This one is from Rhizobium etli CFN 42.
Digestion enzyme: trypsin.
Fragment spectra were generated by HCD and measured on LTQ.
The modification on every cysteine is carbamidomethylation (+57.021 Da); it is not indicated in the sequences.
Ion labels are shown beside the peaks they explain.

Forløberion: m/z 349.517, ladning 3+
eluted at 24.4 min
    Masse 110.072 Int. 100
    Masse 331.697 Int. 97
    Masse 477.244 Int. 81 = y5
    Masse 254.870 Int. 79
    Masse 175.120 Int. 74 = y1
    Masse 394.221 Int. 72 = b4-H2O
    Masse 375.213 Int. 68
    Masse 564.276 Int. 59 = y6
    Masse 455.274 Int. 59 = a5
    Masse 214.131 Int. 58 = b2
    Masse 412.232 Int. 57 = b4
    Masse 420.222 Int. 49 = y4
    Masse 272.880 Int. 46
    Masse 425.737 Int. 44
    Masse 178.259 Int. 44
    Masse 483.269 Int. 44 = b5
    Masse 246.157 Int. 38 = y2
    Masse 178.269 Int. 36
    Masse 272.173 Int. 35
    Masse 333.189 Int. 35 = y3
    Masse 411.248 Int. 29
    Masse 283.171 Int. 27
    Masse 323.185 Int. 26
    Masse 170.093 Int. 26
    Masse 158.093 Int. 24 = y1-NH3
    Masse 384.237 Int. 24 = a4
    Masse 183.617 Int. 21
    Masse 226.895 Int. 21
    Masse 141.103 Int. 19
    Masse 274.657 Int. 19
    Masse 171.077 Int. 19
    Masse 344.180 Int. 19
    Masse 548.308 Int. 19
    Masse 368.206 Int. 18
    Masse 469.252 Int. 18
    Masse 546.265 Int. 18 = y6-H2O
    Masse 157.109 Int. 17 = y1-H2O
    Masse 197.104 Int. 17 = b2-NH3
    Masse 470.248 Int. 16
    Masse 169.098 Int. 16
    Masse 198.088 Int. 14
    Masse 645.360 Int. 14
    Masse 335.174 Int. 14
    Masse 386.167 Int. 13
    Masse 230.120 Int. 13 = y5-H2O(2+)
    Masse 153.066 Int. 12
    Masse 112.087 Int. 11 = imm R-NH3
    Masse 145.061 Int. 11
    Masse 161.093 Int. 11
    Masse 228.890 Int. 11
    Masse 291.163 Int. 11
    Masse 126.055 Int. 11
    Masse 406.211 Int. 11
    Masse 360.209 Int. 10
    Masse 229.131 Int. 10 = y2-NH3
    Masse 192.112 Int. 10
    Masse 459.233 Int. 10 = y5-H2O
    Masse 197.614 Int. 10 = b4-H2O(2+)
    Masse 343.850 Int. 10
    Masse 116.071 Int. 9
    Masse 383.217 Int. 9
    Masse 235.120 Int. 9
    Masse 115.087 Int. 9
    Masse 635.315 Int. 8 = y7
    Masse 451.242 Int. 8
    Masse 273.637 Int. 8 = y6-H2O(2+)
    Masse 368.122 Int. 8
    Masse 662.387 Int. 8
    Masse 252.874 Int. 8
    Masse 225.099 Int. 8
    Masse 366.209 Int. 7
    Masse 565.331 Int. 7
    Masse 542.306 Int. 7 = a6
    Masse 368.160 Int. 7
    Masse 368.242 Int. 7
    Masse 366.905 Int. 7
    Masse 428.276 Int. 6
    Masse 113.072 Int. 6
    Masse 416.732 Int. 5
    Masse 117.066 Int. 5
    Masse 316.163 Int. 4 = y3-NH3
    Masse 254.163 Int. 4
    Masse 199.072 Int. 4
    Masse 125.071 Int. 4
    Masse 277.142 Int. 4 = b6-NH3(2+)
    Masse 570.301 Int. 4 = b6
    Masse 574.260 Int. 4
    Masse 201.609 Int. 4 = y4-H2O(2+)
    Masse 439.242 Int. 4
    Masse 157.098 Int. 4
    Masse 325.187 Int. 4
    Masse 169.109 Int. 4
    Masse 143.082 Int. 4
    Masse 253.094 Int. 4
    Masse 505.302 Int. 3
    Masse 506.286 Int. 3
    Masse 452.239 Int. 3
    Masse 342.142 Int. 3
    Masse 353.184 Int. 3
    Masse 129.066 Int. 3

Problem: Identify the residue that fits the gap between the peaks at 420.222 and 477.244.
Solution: Difference 57.022, in line with glycine (G) (residue mass 57.021).

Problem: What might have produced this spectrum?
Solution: RGPTASGSSAR (confidence 0.99)

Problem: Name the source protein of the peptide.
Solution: Hypothetical conserved protein (RHE_CH02337, Q2K7R9), residues 74 to 84.

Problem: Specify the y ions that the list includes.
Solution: y1, y2, y3, y4, y5, y6 and y7.